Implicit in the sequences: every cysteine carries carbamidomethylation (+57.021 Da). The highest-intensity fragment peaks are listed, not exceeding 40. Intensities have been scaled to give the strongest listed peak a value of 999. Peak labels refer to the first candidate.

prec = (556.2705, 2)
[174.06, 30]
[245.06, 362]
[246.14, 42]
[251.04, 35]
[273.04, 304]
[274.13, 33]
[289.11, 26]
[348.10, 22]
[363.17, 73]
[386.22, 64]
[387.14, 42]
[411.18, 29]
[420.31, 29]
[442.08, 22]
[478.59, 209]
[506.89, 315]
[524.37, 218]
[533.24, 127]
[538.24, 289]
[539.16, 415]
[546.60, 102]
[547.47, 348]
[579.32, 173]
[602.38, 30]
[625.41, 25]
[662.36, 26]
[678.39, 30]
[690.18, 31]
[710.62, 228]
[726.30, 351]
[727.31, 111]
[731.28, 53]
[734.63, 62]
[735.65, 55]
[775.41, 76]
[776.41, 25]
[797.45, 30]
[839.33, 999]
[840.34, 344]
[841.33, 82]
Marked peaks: 363.17 (y3) | 579.32 (y5) | 726.30 (y6) | 839.33 (y7) | 420.31 (y7²⁺) | 273.04 (b2) | 386.22 (b3) | 533.24 (b4) | 602.38 (b5-H2O) | 731.28 (b6-H2O) | 245.06 (a2) | 547.47 (precursor-H2O²⁺) | 727.31 (y6 isotope) | 840.34 (y7 isotope)
Likeliest peptide: (+26.02)-VFLM(+15.99)SESEK (prob. 0.70)

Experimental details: The sample material stems from Homo sapiens. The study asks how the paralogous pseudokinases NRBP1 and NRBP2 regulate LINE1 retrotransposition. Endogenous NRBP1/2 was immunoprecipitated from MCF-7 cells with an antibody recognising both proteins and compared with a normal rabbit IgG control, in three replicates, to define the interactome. Sample conditions: strain: MCF-7; material: cells; extract: immunoprecipitate, in-gel trypsin digest. Digestion was done with trypsin. Fragment tolerance: 0.5 m/z.